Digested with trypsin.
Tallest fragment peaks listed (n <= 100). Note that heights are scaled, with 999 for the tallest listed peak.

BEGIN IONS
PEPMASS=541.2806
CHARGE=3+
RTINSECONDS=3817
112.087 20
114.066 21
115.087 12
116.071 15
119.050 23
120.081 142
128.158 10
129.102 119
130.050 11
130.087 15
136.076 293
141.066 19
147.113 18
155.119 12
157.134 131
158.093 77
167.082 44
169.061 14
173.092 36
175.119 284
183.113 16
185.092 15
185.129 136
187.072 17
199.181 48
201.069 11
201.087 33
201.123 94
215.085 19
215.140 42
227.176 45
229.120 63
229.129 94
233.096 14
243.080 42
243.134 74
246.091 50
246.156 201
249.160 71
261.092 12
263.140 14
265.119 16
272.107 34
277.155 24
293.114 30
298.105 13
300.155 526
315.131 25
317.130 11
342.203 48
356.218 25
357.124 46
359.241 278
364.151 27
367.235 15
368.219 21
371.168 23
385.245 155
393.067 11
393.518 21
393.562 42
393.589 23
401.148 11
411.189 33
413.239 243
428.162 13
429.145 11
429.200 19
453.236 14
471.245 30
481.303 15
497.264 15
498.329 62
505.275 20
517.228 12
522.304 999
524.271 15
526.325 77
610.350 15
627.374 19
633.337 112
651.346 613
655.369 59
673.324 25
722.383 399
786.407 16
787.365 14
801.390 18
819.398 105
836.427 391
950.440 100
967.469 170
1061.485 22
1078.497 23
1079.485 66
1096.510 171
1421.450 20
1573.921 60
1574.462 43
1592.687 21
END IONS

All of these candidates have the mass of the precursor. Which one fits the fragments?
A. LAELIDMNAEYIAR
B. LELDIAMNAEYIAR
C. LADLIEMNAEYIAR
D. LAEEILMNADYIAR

Answer: C
b and y ions matched: 11 for A, 13 for B, 15 for C and 5 for D.

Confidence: 0.99
Peaks accounted for: {"112.087": "imm R-NH3", "136.076": "imm Y", "157.134": "a2", "158.093": "y1-NH3", "173.092": "internal-AE-CO", "175.119": "y1", "185.129": "b2", "187.072": "internal-AD", "199.181": "internal-LI-CO", "201.087": "internal-AE", "201.123": "internal-DL-CO", "215.140": "internal-IE-CO", "227.176": "internal-LI", "229.120": "internal-DL", "229.129": "y2-NH3", "233.096": "internal-EM-CO", "243.080": "internal-EM-H2O", "243.134": "internal-IE", "246.091": "internal-MN", "246.156": "y2", "249.160": "internal-YI-CO", "261.092": "internal-EM", "265.119": "internal-EY-CO", "277.155": "internal-YI", "293.114": "internal-EY", "300.155": "b3", "315.131": "internal-NAE", "317.130": "internal-MNA", "342.203": "internal-DLI", "356.218": "internal-LIE", "359.241": "y3", "364.151": "internal-AEY", "385.245": "a4", "413.239": "b4", "471.245": "internal-DLIE", "498.329": "a5", "505.275": "y4-NH3", "522.304": "y4", "526.325": "b5", "627.374": "a6", "633.337": "y5-H2O", "651.346": "y5", "655.369": "b6", "722.383": "y6", "786.407": "b7", "819.398": "y7-NH3", "836.427": "y7", "950.440": "y8-NH3", "967.469": "y8", "1078.497": "y9-H2O", "1079.485": "y9-NH3", "1096.510": "y9"}